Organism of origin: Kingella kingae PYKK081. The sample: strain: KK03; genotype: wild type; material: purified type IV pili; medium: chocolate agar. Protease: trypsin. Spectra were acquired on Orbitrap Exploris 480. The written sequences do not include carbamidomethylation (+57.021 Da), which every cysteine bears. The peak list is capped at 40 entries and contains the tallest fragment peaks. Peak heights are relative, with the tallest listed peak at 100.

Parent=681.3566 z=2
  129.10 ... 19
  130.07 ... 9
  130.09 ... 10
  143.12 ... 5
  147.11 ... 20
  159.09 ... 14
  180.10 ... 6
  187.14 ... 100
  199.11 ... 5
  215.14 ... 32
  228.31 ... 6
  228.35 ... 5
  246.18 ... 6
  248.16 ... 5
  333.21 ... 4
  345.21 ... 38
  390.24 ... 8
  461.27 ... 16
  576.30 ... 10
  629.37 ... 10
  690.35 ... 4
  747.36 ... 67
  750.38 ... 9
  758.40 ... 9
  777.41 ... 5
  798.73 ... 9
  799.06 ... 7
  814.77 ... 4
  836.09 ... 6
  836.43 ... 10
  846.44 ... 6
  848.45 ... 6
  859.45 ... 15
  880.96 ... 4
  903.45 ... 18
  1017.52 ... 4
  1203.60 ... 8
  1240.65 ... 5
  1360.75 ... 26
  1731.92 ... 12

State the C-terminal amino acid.
K = lysine.

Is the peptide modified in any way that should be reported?
Modified: yes (oxidation on M3).

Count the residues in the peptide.
It has 14 residues.

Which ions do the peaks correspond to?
{"y(1) +K": 147.11, "y(2) +V": 246.18, "y(3) +S": 333.21, "y(4) +G": 390.24, "y(5) +A": 461.27, "y(6) +D": 576.30, "y(7) +N": 690.35, "y(8) +G": 747.36, "y(9) +V": 846.44, "y(10) +G": 903.45, "y(1)-H2O": 129.10, "y(1)-NH3": 130.09}

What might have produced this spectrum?
LVM[+15.9949]VGVGNDAGSVK (0.99)

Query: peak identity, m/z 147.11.
m/z: 147.11 | Ion: y(1) | Description: the last residue (K), charge 1+

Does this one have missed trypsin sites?
No missed cleavages.

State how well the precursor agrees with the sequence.
With a calculated m/z of 681.3583, the error comes to -2.5 ppm.